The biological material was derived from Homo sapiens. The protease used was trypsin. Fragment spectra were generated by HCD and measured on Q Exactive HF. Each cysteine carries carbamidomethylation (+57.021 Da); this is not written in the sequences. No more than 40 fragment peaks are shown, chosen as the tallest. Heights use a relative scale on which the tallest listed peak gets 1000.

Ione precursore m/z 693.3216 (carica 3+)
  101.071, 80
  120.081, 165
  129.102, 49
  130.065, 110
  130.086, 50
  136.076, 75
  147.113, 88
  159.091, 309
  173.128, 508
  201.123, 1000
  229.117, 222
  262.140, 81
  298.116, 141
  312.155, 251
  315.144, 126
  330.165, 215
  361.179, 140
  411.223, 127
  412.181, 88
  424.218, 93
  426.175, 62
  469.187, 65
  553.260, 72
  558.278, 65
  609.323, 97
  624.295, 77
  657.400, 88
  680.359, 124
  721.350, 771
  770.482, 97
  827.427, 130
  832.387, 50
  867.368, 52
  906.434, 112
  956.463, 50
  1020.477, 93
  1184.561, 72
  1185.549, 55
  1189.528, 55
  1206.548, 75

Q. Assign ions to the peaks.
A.
immonium Q	101.071
y1-H2O	129.102
y1-NH3	130.086
immonium Y	136.076
y1	147.113
immonium W	159.091
a2	201.123
b2	229.117
b3-H2O	312.155
internal WQ	315.144
b3	330.165
y6++	361.179
b4-H2O	411.223
internal PAEN	412.181
y3	424.218
y4	553.260
b5	558.278
y5	624.295
y6	721.350
y7-NH3	832.387
y8	906.434
y9	1020.477
y10-NH3	1189.528
y10	1206.548

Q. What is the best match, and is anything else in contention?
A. DITVEWQWNGQPAENYK, probability 0.90